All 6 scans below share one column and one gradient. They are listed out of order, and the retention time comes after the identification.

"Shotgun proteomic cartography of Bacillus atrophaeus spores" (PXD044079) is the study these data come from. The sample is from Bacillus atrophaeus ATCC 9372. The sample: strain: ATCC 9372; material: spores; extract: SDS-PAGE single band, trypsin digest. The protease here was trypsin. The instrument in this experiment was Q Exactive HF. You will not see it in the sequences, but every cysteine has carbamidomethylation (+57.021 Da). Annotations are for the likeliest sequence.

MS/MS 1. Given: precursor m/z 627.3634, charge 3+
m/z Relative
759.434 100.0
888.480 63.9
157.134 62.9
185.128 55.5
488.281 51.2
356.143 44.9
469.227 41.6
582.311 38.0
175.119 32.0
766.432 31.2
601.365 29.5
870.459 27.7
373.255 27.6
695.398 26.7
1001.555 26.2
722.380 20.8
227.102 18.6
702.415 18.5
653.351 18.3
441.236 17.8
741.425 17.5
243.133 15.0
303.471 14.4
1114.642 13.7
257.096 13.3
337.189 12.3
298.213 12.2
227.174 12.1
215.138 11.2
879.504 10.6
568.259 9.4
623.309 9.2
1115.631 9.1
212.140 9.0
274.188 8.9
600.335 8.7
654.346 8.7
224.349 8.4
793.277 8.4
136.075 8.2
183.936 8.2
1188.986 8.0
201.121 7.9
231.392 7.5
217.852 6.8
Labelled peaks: a2 = 157.134, y1 = 175.119, b2 = 185.128, internal TI = 215.138, internal PE = 227.102, internal IL = 227.174, internal EI = 243.133, y2 = 274.188, b3 = 298.213, internal PEE = 356.143, y3 = 373.255, internal LPEE = 469.227, y4 = 488.281, internal PEEIL = 582.311, y5 = 601.365, b6 = 653.351, internal PEEILL = 695.398, y6 = 702.415, y7-18 = 741.425, y7 = 759.434, b7 = 766.432, y8-18 = 870.459, y8 = 888.480, y9 = 1001.555, y10 = 1114.642
Assignment: AILPEEILLEGTIDVVR
Reliability: 99%
Other candidates: none found
tR = 120.5 min

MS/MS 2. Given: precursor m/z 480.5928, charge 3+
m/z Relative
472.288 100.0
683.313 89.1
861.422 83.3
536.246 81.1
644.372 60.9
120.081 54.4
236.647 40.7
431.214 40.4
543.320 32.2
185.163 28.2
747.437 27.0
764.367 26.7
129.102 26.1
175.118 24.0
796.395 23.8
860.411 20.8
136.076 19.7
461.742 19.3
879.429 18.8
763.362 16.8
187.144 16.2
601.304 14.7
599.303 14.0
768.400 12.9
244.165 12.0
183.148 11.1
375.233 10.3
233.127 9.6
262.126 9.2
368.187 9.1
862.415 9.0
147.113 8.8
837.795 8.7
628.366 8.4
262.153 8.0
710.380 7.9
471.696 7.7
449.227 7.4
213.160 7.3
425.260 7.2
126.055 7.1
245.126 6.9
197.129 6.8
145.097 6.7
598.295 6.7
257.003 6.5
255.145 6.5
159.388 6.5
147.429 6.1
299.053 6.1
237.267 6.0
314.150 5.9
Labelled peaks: F immonium = 120.081, Y immonium = 136.076, y1 = 175.118, y4^2+ = 236.647, y2-17 = 245.126, y2 = 262.153, y3 = 375.233, b7^2+ = 449.227, y4 = 472.288, b4 = 536.246, y5 = 543.320, y6 = 644.372, b5 = 683.313, a6 = 768.400, b6 = 796.395, b7-18 = 879.429
Assignment: RTYDFLTAPLSR
Reliability: 99%
Other candidates: none found
tR = 85.0 min

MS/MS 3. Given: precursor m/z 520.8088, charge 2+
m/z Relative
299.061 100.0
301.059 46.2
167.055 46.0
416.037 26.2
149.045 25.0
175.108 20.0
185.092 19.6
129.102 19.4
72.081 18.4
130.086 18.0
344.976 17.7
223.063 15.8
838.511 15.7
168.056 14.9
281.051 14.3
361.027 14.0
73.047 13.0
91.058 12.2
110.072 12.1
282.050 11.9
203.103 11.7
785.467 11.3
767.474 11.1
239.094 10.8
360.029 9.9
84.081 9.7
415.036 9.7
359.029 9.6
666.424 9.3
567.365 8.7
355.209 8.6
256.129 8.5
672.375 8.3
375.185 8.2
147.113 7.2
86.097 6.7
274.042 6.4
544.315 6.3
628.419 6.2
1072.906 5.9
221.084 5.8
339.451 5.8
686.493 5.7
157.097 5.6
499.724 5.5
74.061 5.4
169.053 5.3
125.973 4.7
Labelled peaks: V immonium = 72.081, a1 = 74.061, K-17 immonium = 84.081, L/I immonium = 86.097, H immonium = 110.072, y1-18 = 129.102, y1-17 = 130.086, y1 = 147.113, a2 = 175.108, b2-18 = 185.092, b2 = 203.103, b3-18 = 256.129, y3 = 355.209, b4 = 375.185, y5 = 567.365, y6 = 666.424, y7 = 767.474, y8 = 838.511
Assignment: TTATVVIAHK
Reliability: 99%
Other candidates: none found
tR = 27.6 min

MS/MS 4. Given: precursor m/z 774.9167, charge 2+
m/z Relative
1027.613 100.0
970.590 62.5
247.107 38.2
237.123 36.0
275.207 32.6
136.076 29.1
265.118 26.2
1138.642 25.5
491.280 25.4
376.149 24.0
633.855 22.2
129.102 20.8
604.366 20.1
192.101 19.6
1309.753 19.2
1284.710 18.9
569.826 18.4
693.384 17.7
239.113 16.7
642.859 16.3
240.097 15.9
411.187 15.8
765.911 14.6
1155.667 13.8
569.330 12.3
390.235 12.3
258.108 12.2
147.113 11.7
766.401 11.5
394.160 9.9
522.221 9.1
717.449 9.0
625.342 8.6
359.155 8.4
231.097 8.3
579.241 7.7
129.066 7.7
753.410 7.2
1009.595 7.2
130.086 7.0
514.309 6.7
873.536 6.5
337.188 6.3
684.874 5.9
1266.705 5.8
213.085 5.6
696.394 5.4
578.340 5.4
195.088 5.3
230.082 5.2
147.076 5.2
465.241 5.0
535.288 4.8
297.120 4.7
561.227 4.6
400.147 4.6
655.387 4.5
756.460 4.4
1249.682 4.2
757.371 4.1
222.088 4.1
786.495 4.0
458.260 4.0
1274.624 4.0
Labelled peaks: y1-18 = 129.102, y1-17 = 130.086, Y immonium = 136.076, y1 = 147.113, internal TE-18 = 213.085, internal TE = 231.097, a2 = 237.123, internal EQ-18 = 240.097, b2-18 = 247.107, internal EQ = 258.108, b2 = 265.118, y2 = 275.207, internal TEQ = 359.155, b3-18 = 376.149, y3 = 390.235, b3 = 394.160, internal LTDK = 458.260, y4 = 491.280, y10^2+ = 514.309, b4 = 522.221, b5-18 = 561.227, y11-18^2+ = 569.330, y11-17^2+ = 569.826, y11^2+ = 578.340, b5 = 579.241, y5 = 604.366, y12-18^2+ = 633.855, y12^2+ = 642.859, y13-17^2+ = 684.874, y13^2+ = 693.384, y6 = 717.449, y7-18 = 756.460, precursor-18^2+ = 765.911, precursor-17^2+ = 766.401, y8 = 873.536, y9 = 970.590, y10-18 = 1009.595, y10 = 1027.613, y11-17 = 1138.642, y11 = 1155.667, y12-18 = 1266.705, b12 = 1274.624, y12 = 1284.710
Assignment: YTEQGPVGLLTDKK
Reliability: 99%
Other candidates: none found
tR = 65.4 min

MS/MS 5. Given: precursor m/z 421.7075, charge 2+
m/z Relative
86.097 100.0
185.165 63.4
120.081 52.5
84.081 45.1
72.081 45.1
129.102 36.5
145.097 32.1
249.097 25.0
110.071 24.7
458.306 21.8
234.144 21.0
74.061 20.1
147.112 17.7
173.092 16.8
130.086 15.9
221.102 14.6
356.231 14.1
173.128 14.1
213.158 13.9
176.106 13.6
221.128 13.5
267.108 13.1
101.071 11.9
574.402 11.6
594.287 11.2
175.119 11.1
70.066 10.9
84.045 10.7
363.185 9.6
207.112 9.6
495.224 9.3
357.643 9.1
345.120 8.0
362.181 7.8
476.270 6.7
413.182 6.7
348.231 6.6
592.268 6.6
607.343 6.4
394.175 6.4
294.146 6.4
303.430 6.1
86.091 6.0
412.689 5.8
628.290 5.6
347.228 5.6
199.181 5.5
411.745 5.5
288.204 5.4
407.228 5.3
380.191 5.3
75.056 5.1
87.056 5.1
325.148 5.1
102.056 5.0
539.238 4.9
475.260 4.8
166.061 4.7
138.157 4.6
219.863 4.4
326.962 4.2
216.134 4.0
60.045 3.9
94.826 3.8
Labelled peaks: S immonium = 60.045, V immonium = 72.081, T immonium = 74.061, K-17 immonium = 84.081, F immonium = 120.081, y1-18 = 129.102, y1-17 = 130.086, y1 = 147.112, y2-18 = 216.134, a2 = 221.128, y2 = 234.144, y3 = 394.175, y4 = 495.224, y5 = 594.287
Assignment: FTVTCSK
Reliability: 98%
Other candidates: none found
tR = 31.5 min

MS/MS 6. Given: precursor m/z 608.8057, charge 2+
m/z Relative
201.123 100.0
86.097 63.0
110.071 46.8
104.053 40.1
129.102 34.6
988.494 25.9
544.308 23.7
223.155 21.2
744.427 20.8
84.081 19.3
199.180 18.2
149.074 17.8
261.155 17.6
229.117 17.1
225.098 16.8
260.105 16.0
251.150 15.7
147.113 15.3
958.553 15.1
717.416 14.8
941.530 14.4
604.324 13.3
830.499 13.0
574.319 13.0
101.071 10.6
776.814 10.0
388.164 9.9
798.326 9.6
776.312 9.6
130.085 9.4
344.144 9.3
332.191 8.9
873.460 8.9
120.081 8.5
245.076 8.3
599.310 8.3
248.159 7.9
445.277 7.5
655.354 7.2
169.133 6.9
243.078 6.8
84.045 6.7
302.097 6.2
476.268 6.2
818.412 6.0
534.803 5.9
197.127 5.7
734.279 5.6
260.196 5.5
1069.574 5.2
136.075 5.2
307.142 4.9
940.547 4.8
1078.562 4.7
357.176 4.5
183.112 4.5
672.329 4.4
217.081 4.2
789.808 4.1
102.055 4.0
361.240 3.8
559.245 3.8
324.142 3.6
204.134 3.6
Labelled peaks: E-18 immonium = 84.045, K-17 immonium = 84.081, L/I immonium = 86.097, E immonium = 102.055, y1-18 = 129.102, y1-17 = 130.085, y1 = 147.113, a2 = 201.123, b2 = 229.117, y2 = 261.155, internal DEG = 302.097, y3 = 332.191, b3 = 344.144, y4 = 445.277, y5 = 574.319, y7 = 744.427, y8 = 873.460, y9 = 988.494
Assignment: DIDEGIELANK
Reliability: 99%
Other candidates: none found
Further peaks fit a co-eluting peptide: MQQLIQDITK/2 at m/z 609.33, with y2 = 248.159, b2 = 260.105, b3 = 388.164, y4 = 476.268, y6 = 717.416, y7 = 830.499, y8 = 958.553
tR = 77.0 min